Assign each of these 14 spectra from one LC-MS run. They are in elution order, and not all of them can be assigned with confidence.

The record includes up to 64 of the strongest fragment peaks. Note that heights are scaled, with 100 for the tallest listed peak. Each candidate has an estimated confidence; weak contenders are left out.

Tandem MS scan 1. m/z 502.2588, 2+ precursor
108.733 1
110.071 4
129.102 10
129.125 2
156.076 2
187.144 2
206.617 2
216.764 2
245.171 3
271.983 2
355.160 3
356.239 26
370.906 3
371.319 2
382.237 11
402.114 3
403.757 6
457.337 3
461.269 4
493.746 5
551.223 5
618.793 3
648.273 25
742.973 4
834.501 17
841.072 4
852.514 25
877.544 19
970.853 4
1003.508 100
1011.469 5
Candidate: no confident match

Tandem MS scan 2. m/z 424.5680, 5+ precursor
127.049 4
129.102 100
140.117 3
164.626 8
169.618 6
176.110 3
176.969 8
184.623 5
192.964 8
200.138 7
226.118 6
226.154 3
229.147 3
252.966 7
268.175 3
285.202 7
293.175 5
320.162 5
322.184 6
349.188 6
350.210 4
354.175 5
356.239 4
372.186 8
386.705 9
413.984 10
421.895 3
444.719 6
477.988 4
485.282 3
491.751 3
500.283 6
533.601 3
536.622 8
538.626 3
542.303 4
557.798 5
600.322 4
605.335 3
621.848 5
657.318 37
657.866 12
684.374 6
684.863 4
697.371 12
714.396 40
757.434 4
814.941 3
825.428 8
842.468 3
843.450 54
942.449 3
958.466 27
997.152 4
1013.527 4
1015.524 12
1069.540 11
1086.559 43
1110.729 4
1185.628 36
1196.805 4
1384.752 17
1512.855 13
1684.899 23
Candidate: unassigned

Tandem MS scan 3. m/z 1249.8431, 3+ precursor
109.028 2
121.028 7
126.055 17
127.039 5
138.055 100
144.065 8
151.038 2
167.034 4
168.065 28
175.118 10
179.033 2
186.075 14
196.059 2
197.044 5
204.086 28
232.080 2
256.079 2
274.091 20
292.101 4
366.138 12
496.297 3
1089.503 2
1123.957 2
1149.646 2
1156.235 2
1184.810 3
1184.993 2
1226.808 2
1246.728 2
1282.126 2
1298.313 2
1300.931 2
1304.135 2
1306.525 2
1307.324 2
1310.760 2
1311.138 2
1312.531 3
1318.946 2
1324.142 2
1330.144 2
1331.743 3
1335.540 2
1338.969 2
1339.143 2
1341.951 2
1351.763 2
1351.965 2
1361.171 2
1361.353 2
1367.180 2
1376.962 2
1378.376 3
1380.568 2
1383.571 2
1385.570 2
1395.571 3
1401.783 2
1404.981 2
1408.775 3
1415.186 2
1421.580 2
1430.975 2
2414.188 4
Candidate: not identified

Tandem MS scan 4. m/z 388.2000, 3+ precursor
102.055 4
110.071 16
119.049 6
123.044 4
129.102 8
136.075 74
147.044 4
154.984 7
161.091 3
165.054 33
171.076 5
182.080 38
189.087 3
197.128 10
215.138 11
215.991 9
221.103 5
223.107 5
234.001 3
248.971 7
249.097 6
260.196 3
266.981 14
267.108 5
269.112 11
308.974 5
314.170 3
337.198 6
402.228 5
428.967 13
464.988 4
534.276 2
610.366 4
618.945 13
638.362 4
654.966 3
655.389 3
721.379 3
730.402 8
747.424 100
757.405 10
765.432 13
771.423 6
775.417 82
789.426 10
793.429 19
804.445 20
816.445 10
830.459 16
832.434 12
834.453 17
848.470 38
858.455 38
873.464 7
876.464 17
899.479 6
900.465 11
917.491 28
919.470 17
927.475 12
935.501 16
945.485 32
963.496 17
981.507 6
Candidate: no reliable match

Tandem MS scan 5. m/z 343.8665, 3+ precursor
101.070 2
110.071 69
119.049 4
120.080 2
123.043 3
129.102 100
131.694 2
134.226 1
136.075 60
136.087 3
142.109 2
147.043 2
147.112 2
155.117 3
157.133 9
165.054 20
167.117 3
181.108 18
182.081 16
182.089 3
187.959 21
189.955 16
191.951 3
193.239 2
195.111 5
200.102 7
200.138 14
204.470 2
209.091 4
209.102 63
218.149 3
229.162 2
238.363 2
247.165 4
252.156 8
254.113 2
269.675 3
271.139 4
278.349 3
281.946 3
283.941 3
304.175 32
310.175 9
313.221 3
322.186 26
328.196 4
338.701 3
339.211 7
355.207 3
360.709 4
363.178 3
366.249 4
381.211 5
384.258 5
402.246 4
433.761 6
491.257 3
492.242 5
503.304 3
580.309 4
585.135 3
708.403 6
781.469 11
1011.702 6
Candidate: HAIKAQAKY 0.98
Formula: C47H76N14O12
Theoretical neutral mass: 1028.5767 Da
Protein: Ankyrin repeat and SOCS box protein 3 (ASB3, Q9Y575)
Residues whose order the peaks leave open: H1-A2, A5-Q6
Fragment matches:
imm H: 110.071
b2: 209.102
imm Y: 136.075
b3-H2O: 304.175
b3: 322.186
a2: 181.108
y1: 182.081
int. KA: 200.138
y2: 310.175
b5-H2O(2+): 252.156
int. AQ: 200.102
y6: 708.403
y3: 381.211
y4-NH3: 492.242
int. AIKA: 384.258
int. KAQ: 328.196
int. AQA: 271.139
b7(2+): 360.709
y5: 580.309
y4-H2O: 491.257
b5-H2O: 503.304
int. AIK: 313.221
imm Q: 101.070

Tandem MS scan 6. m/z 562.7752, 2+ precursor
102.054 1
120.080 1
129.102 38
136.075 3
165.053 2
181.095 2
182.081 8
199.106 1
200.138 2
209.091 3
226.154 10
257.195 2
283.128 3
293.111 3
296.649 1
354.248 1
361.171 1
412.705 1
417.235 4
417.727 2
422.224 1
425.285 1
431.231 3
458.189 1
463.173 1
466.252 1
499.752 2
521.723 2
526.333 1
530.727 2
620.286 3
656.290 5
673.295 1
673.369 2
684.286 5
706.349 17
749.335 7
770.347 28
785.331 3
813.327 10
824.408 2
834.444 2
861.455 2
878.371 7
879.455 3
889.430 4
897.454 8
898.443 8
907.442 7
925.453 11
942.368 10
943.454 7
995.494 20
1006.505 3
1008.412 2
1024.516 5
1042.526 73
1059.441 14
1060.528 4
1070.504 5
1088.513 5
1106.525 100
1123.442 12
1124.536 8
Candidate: EPKPRM[Oxidation]STY 0.99
Formula: C48H77N13O16S
Theoretical neutral mass: 1123.5332 Da
Protein: WD repeat- and FYVE domain-containing protein 4 (WDFY4, Q6ZS81)
Residues whose order the peaks leave open: R5-S7
Fragment matches:
y6: 770.347
y8: 995.494
y6-CH4SO: 706.349
b8-H2O: 925.453
y1: 182.081
prec: 1124.536
y7: 898.443
imm Y: 136.075
y2: 283.128
b2-H2O: 209.091
y7-CH4SO: 834.444
b7-H2O: 824.408
b7-H2O(2+): 412.705
y5: 673.295
a2: 199.106
a1: 102.054

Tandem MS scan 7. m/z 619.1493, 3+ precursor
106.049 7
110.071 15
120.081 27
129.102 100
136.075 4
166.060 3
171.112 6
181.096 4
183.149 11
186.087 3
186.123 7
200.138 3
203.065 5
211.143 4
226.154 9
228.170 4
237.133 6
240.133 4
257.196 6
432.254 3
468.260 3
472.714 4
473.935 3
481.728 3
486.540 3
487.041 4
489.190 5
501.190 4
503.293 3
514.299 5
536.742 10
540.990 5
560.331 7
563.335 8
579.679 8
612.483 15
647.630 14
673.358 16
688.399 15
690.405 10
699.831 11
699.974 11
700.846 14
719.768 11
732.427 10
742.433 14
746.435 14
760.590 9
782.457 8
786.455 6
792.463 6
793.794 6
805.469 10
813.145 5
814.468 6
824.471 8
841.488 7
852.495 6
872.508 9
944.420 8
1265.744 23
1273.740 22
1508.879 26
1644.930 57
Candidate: unidentified

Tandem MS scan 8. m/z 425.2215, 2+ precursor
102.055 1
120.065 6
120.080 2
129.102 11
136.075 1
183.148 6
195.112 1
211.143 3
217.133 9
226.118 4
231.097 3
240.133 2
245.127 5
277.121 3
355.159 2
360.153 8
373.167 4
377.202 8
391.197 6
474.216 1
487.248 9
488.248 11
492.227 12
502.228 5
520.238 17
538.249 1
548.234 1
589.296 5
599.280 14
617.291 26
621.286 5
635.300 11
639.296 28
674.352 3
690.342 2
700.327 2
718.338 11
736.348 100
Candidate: LPFDKET 0.90
Formula: C39H60N8O13
Theoretical neutral mass: 848.4280 Da
Residues whose order the peaks leave open: K5-E6
Fragment matches:
y6: 736.348
y5: 639.296
int. PFDKE: 617.291
int. FDKE: 520.238
y4: 492.227
int. PFDK: 488.248
y6-H2O: 718.338
int. PF-CO: 217.133
int. PFD: 360.153
y3: 377.202
y1: 120.065
int. FDK: 391.197
a2: 183.148
int. PF: 245.127
y5-H2O: 621.286
y2-H2O: 231.097
b2: 211.143
imm F: 120.080
y1-H2O: 102.055
y4-H2O: 474.216

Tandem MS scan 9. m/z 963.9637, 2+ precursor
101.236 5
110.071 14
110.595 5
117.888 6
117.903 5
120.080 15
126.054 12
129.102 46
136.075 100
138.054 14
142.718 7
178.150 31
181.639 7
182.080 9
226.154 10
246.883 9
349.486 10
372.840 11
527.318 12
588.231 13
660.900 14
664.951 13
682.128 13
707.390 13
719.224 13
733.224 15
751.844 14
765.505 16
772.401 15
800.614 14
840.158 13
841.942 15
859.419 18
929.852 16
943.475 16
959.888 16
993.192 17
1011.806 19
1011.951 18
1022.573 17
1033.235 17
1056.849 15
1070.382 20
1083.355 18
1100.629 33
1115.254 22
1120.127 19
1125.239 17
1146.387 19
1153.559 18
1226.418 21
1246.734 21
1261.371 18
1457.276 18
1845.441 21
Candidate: no confident match

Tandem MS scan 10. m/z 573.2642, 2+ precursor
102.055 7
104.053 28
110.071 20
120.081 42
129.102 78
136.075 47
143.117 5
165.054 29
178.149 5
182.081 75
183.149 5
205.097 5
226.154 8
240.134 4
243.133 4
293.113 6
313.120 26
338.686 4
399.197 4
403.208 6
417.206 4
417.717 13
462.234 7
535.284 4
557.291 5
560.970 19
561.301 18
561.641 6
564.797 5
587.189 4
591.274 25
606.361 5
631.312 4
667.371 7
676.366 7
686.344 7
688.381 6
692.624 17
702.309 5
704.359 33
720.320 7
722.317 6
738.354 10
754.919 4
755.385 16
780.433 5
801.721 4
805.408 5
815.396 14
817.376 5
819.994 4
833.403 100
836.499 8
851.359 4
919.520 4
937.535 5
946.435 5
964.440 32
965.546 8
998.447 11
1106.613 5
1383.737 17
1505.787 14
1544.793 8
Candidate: FGEKEIEMY 0.99
Formula: C52H76N10O17S
Theoretical neutral mass: 1144.5111 Da
Protein: Unconventional myosin-Ie (MYO1E, Q12965)
Residues whose order the peaks leave open: E3-K4
Fragment matches:
b7: 833.403
y1: 182.081
imm Y: 136.075
imm F: 120.081
b6: 704.359
b8: 964.440
imm M: 104.053
y2: 313.120
b5: 591.274
b7-H2O: 815.396
y8: 998.447
b6-H2O: 686.344
imm E: 102.055
a6: 676.366
b4: 462.234
b8-H2O: 946.435
b2: 205.097
a7: 805.408
int. EI: 243.133
b7(2+): 417.206

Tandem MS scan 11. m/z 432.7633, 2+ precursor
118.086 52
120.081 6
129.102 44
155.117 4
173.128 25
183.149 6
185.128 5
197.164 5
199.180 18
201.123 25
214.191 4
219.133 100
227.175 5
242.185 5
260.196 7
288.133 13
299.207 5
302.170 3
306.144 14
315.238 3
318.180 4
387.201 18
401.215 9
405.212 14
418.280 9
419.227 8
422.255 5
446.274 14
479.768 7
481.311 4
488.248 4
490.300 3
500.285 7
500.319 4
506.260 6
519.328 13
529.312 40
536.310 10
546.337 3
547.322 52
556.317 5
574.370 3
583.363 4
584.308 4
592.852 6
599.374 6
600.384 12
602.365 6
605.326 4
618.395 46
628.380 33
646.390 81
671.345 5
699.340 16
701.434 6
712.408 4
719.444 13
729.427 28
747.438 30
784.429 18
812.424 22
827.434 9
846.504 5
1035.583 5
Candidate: KLGFTVTV 0.95
Formula: C41H69N9O11
Theoretical neutral mass: 863.5117 Da
Protein: Tripeptidyl-peptidase 2 (TPP2, P29144)
Residues whose order the peaks leave open: K1-L2
Fragment matches:
y2: 219.133
b6: 646.390
b5: 547.322
y1: 118.086
a6: 618.395
b5-H2O: 529.312
b6-H2O: 628.380
b7: 747.438
b7-H2O: 729.427
y2-H2O: 201.123
b4: 446.274
int. GFTV: 405.212
int. GFT: 306.144
a7: 719.444
a5: 519.328
int. GFT-H2O: 288.133
a4: 418.280
int. LGFT: 419.227
imm F: 120.081
b3: 299.207
b2: 242.185
a2: 214.191
y6-H2O: 605.326
int. LGF: 318.180
int. TVT: 302.170

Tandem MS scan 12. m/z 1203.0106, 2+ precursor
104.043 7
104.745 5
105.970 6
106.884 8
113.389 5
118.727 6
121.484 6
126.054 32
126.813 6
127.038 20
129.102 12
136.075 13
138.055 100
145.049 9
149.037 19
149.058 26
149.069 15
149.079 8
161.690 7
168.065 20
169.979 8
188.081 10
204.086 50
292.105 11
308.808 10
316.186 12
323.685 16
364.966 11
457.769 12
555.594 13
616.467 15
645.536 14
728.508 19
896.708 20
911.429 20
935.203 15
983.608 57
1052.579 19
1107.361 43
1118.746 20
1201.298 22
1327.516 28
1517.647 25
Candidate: unknown

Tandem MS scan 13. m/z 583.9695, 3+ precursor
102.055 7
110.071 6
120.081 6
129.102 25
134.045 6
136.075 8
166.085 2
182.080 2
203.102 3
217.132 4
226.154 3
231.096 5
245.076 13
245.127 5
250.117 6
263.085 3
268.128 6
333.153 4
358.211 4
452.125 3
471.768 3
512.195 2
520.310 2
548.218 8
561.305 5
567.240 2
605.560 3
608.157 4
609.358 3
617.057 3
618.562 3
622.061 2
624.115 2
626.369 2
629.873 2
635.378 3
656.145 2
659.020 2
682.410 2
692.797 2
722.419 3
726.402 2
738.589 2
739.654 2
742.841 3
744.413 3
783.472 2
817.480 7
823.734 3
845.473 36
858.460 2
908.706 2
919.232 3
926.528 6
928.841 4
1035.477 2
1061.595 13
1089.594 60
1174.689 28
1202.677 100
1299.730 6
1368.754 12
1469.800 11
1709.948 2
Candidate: RKFHYLPFLPSTED 0.95
Formula: C83H120N20O22
Theoretical neutral mass: 1748.8886 Da
Protein: HLA class II histocompatibility antigen, DR alpha chain (HLA-DRA, P01903)
Residues whose order the peaks leave open: R1-L6, S11-T12
Fragment matches:
b9: 1202.677
b8: 1089.594
b6: 845.473
a9: 1174.689
a8: 1061.595
y2-H2O: 245.076
b11-H2O: 1368.754
b12-H2O: 1469.800
y5: 548.218
imm Y: 136.075
a6: 817.480
imm E: 102.055
b10: 1299.730
imm H: 110.071
imm F: 120.081
y1: 134.045
int. PF: 245.127
int. TE: 231.096
int. LPF: 358.211
int. PF-CO: 217.132
b7(2+): 471.768
y2: 263.085
int. TE-CO: 203.102
b12(2+): 744.413

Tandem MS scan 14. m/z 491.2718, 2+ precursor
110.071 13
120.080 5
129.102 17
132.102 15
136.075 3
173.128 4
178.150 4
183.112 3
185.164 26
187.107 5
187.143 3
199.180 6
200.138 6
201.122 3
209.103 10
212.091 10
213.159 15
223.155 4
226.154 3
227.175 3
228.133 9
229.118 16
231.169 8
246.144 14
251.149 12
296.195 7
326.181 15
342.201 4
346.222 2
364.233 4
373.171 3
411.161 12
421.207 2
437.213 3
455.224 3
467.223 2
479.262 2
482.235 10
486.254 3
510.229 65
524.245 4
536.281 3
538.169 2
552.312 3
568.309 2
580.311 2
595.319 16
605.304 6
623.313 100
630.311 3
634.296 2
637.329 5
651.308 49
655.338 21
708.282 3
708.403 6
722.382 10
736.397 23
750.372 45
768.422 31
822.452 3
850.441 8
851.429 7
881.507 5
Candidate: HASDVLLNL 0.90; else LSHDGILNL 0.05
The fragments do not clearly separate these candidates.
Formula: C43H72N12O14
Theoretical neutral mass: 980.5291 Da
Protein: B-cell lymphoma 6 protein (BCL6, P41182)
Residues whose order the peaks leave open: H1-A2, S3-D4
Fragment matches (top candidate):
b6: 623.313
b5: 510.229
int. VL-CO: 185.164
b7: 736.397
a6: 595.319
y2-NH3: 229.118
y1: 132.102
int. VL: 213.159
y2: 246.144
imm H: 110.071
b4: 411.161
b2: 209.103
a5: 482.235
y2-H2O: 228.133
b8: 850.441
b6-H2O: 605.304
a7: 708.403
int. LL-CO: 199.180
y3-NH3: 342.201
int. LL: 227.175
int. ASDV: 373.171

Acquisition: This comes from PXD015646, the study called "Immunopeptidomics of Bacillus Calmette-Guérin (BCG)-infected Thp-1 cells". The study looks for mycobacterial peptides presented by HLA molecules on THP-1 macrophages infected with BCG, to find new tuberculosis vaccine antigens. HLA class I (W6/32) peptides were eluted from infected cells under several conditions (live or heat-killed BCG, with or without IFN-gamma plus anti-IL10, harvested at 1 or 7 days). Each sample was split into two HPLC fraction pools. Conditions of this sample: organism: Homo sapiens infected with Mycobacterium bovis BCG; strain: THP-1; material: macrophage-like cells (PMA-differentiated); treatment: infection with BCG-GFP; extract: HLA class I-bound peptides (W6/32 immunoprecipitation); fraction: pooled even HPLC fractions. The analysis was done without digesting the sample with a protease. Mass spectrometer used: Orbitrap Fusion Lumos.